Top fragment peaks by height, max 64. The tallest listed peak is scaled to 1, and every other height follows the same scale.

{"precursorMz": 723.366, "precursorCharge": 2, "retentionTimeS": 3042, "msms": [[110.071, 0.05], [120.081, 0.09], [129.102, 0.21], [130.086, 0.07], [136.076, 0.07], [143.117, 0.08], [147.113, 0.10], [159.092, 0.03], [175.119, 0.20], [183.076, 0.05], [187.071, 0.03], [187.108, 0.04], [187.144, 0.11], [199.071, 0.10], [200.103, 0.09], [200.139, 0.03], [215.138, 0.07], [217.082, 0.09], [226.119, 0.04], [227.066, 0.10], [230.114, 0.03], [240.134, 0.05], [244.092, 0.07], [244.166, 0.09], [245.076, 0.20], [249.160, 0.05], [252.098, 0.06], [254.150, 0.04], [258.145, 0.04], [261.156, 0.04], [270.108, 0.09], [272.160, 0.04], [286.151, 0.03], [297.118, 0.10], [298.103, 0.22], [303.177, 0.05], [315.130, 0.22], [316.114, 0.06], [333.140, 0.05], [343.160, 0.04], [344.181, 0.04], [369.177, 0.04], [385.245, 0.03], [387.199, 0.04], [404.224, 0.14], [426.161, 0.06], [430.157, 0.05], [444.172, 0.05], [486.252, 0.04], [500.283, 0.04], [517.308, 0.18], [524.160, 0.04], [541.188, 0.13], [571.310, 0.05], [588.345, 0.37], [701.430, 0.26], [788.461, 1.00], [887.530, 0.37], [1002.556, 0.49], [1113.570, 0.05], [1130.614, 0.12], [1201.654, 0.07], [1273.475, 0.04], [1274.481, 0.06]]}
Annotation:
y1	175.119
y2	303.177
y3	404.224
y4	517.308
y5	588.345
y6	701.430
y7	788.461
y8	887.530
y9	1002.556
y10	1130.614
y11	1201.654
b2	245.076
b3	316.114
b4	444.172
y2-NH3	286.151
y3-NH3	387.199
y4-NH3	500.283
b2-H2O	227.066
b3-H2O	298.103
b4-H2O	426.161
b5-H2O	541.188
a2	217.082
int(DA)	187.071
int(VS)	187.108
int(LT-CO)	187.144
int(AQ)	200.103
int(LT)	215.138
int(TQ)	230.114
int(QD)	244.092
int(SLA-H2O)	254.150
int(SLA)	272.160
int(DAQ)	315.130
int(QDV)	343.160
int(SLAL)	385.245
int(DAQD)	430.157
Peptide matches:
1) EDAQDVSLALTQR, probability 99%
Modifications: none; Formula: C59H100N18O24; Calculated monoisotopic mass: 1444.7158 Da; Backbone bonds with an ion: 11 of 12; Source protein: Collagen alpha-3(VI) chain (COL6A3, P12111); Location: 1757-1769; Species: Homo sapiens; Observed mass: 1444.717 Da; Stretches of unproven order: E1-D2

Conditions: The sample under study is from Homo sapiens. The sample: clinical group: histologically normal; time: adult; material: prostate; extract: basic reversed-phase peptide fractionation; method: basic reversed-phase fractionation, LTQ Orbitrap Elite; fraction: 23. Fragmentation was carried out by HCD.